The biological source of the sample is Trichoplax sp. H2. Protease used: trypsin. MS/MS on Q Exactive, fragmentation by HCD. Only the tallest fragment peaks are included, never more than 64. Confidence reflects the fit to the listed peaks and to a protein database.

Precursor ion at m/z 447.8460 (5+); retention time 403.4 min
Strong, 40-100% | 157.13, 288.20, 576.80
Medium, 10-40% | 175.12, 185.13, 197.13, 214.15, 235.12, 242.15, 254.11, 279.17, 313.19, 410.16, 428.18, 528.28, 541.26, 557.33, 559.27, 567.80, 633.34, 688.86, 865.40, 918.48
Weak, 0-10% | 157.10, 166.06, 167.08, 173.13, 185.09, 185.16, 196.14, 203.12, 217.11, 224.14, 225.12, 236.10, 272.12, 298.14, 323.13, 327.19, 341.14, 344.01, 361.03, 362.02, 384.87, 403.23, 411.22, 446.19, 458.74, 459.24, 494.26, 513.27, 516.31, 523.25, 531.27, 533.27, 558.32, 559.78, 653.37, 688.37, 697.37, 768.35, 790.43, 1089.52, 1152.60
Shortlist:
  SPSSSLVAIQIPHGAHHLDLR | confident
PTMs: none
Chemical formula: C98H159N31O29
Mass error: +0.7 ppm
Share of listed intensity explained: 73%
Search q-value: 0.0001
Observed mass: 2234.194 Da
Ions assigned:
175.12,y1
288.20,y2
403.23,y3
516.31,y4
653.37,y5
327.19,y5^2
790.43,y6
918.48,y8
528.28,y9^2
1152.60,y10
576.80,y10^2
384.87,y10^3
633.34,y11^2
697.37,y12^2
185.09,b2
272.12,b3
446.19,b5
559.27,b6
567.80,y10-H2O^2
688.37,y12-H2O^2
688.86,y12-NH3^2
167.08,b2-H2O
254.11,b3-H2O
341.14,b4-H2O
428.18,b5-H2O
541.26,b6-H2O
157.10,a2
531.27,a6
157.13,int(AI-CO)
185.13,int(AI)
214.15,int(IQ-CO)
235.12,int(PH)
242.15,int(IQ)
313.19,int(AIQ)
459.24,int(AHHL)